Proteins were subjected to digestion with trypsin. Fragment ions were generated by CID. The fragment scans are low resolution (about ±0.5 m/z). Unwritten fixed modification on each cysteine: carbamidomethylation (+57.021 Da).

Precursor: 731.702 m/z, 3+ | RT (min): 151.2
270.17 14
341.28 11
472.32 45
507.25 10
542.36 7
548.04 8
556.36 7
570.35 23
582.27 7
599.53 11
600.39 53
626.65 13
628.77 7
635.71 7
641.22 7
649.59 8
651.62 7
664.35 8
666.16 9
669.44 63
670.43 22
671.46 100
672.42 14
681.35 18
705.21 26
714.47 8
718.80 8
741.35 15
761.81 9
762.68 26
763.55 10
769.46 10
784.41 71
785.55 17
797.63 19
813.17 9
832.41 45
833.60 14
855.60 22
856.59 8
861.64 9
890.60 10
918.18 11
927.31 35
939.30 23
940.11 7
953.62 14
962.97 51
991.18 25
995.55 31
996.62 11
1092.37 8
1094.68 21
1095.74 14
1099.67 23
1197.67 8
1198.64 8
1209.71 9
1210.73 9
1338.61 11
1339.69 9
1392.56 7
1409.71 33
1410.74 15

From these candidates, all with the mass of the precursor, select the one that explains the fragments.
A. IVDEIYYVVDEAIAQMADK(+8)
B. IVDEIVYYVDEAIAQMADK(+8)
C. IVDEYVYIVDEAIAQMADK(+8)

B
Counting the matched b and y ions gives 18 for A, 21 for B and 16 for C.

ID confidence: very strong, 99%
Annotation:
- y2, 270.17
- y3, 341.28
- y4, 472.32
- y5, 600.39
- y6, 671.46
- y7, 784.41
- y8, 855.60
- y10, 1099.67
- y12++, 681.35
- y17++, 991.18
- b5, 570.35
- b6, 669.44
- b7, 832.41
- b8, 995.55
- b9, 1094.68
- b9++, 548.04
- b10, 1209.71
- b11, 1338.61
- b12, 1409.71
- b13++, 761.81
- b14++, 797.63
- b15++, 861.64
- b16++, 927.31
- b17++, 962.97
- y5-H2O, 582.27
- b16-H2O++, 918.18
- b17-H2O++, 953.62
- b6 13C, 670.43
- y6 13C, 672.42
- y7 13C, 785.55
- b7 13C, 833.60
- y8 13C, 856.59
- b8 13C, 996.62
- b9 13C, 1095.74
- b11 13C, 1339.69
- b12 13C, 1410.74